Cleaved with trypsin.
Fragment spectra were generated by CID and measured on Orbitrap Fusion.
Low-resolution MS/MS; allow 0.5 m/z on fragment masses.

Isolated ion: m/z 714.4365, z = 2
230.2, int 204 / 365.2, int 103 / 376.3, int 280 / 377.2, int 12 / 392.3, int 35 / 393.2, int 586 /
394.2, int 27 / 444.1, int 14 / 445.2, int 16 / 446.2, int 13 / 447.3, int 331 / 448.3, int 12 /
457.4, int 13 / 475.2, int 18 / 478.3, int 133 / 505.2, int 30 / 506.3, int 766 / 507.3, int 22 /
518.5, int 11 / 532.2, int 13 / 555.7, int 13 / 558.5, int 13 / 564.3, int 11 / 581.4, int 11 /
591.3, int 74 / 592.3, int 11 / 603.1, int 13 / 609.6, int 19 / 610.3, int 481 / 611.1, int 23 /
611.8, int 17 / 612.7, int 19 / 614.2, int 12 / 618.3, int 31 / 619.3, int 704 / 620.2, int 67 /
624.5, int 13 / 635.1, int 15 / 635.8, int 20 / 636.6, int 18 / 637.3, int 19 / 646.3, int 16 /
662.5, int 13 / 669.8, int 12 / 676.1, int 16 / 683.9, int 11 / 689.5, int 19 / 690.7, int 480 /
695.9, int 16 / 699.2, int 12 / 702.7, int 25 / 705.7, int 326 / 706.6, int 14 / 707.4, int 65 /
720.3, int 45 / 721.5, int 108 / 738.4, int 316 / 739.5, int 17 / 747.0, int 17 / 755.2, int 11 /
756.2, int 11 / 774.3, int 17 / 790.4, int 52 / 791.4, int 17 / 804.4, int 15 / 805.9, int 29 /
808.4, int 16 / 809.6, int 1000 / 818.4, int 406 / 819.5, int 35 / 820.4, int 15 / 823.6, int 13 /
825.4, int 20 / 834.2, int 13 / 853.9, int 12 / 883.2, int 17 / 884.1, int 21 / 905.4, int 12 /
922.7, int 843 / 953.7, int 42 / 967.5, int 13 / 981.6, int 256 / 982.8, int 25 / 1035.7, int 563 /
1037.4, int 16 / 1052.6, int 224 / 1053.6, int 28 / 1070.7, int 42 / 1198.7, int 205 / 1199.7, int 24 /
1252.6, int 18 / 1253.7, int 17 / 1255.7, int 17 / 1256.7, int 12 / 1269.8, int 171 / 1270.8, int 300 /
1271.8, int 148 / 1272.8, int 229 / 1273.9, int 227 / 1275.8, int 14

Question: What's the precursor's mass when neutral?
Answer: Taking the proton mass 1.00728 off the m/z and then multiplying by 2 gives 1426.858 Da.

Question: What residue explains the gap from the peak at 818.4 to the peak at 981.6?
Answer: The observed gap, 163.2, agrees with the residue mass of tyrosine (Y), 163.1.

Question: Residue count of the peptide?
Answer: Residue count: 8.

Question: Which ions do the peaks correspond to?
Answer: 376.3 (y1), 447.3 (y2), 610.3 (y3), 738.4 (y4), 809.6 (y5), 922.7 (y6), 1035.7 (y7), 393.2 (b1), 506.3 (b2), 619.3 (b3), 818.4 (b5), 981.6 (b6), 1052.6 (b7), 721.5 (y4-NH3), 365.2 (a1), 478.3 (a2), 591.3 (a3), 705.7 (precursor-H2O(2+)), 377.2 (y1 M+1), 394.2 (b1 M+1), 448.3 (y2 M+1), 507.3 (b2 M+1), 620.2 (b3 M+1), 739.5 (y4 M+1), 819.5 (b5 M+1), 982.8 (b6 M+1), 1053.6 (b7 M+1)

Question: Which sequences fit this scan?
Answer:
1. [TMT6plex]-YIIAQYAK[TMT6plex] | confident

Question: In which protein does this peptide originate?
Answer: Sperm-associated antigen 6 (PAPYR_1428, A0ABQ8USW8), residues 430 to 437.

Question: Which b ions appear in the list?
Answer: b1, b2, b3, b5, b6 and b7.